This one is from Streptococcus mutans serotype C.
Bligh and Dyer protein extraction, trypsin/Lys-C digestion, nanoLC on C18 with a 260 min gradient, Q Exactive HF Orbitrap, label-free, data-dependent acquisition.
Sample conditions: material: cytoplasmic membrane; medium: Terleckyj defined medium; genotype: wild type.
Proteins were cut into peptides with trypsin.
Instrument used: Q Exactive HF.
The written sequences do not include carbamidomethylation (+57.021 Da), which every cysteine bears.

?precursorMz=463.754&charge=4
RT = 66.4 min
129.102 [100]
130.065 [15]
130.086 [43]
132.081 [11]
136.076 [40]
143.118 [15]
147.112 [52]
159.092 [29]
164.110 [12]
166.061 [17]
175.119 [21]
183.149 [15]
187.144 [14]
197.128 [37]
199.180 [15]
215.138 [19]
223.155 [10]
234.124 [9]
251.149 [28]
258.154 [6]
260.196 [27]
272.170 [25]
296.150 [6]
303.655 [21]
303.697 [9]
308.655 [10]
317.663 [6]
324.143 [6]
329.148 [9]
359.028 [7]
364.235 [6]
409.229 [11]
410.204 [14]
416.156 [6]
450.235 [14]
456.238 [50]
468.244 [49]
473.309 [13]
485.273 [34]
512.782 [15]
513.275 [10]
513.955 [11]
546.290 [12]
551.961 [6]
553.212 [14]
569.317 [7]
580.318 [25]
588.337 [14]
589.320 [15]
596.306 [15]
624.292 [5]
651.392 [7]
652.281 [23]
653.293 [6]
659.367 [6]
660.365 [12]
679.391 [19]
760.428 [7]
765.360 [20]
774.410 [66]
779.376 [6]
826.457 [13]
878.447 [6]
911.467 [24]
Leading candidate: ELKDQTIIHWDNVIK (very high)
Chemical formula: C84H134N22O25
Calculated monoisotopic mass: 1850.9890 Da
Residues whose order the peaks leave open: E1-T6, N12-V13
Peak assignments:
129.102 [100] "y1-H2O"
130.065 [15] "?"
130.086 [43] "y1-NH3"
132.081 [11] "?"
136.076 [40] "?"
143.118 [15] "?"
147.112 [52] "y1"
159.092 [29] "imm. W"
164.110 [12] "?"
166.061 [17] "?"
175.119 [21] "?"
183.149 [15] "?"
187.144 [14] "?"
197.128 [37] "?"
199.180 [15] "?"
215.138 [19] "a2"
223.155 [10] "?"
234.124 [9] "?"
251.149 [28] "?"
258.154 [6] "?"
260.196 [27] "y2"
272.170 [25] "?"
296.150 [6] "?"
303.655 [21] "?"
303.697 [9] "?"
308.655 [10] "?"
317.663 [6] "?"
324.143 [6] "?"
329.148 [9] "?"
359.028 [7] "?"
364.235 [6] "internal IIH"
409.229 [11] "?"
410.204 [14] "?"
416.156 [6] "internal WDN"
450.235 [14] "?"
456.238 [50] "y7^2"
468.244 [49] "b4-H2O"
473.309 [13] "y4"
485.273 [34] "internal LKDQ"
512.782 [15] "y8^2"
513.275 [10] "?"
513.955 [11] "?"
546.290 [12] "?"
551.961 [6] "?"
553.212 [14] "internal HWDN"
569.317 [7] "y9^2"
580.318 [25] "?"
588.337 [14] "y5"
589.320 [15] "?"
596.306 [15] "b5-H2O"
624.292 [5] "?"
651.392 [7] "?"
652.281 [23] "?"
653.293 [6] "?"
659.367 [6] "?"
660.365 [12] "?"
679.391 [19] "?"
760.428 [7] "?"
765.360 [20] "?"
774.410 [66] "y6"
779.376 [6] "?"
826.457 [13] "?"
878.447 [6] "?"
911.467 [24] "y7"